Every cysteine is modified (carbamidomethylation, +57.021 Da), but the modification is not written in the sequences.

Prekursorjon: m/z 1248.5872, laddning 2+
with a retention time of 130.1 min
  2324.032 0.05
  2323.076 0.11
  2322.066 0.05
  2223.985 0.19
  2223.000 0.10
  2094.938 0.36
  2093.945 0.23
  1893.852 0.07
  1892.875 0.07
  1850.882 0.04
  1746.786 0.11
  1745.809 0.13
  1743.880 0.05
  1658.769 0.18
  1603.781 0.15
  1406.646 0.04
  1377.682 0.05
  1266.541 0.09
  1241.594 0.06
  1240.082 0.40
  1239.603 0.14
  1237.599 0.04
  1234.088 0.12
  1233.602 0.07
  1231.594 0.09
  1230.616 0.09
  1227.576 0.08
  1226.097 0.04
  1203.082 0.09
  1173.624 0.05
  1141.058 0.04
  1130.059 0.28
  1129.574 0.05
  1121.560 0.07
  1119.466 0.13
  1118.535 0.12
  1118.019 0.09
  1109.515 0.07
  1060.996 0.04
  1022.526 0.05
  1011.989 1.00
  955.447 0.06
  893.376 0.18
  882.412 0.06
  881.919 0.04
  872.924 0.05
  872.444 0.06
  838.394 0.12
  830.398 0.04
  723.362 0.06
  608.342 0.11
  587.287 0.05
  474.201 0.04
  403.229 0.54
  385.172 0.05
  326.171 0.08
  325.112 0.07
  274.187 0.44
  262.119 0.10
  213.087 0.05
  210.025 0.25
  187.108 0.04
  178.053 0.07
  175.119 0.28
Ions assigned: y1 175.119, y2 274.187, y3 403.229, y7 893.376, y9 1119.466, y10 1266.541, y14^2 838.394, y15^2 881.919, y16^2 955.447, y17^2 1011.989, y19^2 1118.019, b2 262.119, b4 474.201, b5 587.287, b11 1230.616, b12 1377.682, b14 1603.781, b16 1850.882, b18 2093.945, b19 2223.000, b20 2322.066, y14-NH3 1658.769, y15-NH3 1745.809, y15-H2O^2 872.924, y16-NH3 1892.875, y18-NH3^2 1060.996, y19-NH3^2 1109.515, p-H2O^2 1239.603, p-NH3^2 1240.082, internal PD 213.087, internal PDI 326.171, b18 13C 2094.938, b19 13C 2223.985, b20 13C 2323.076
Proposed peptides:
#1 FNPDIFSPGVRFPESCQDEVR | 99%
Modified residues: only the fixed ones | Monoisotopic mass: 2495.1540 Da | Precursor error: +2.4 ppm | Intensity explained: 71% | Precursor neutral mass: 2495.160 Da | Residues whose order the peaks leave open: F1-N2, P3-D4, P8-R11, P13-E14, S15-C16, Q17-D18

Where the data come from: Organisms in this study: Homo sapiens and Mus musculus. Proteins were cut into peptides with trypsin. Recorded on Q Exactive.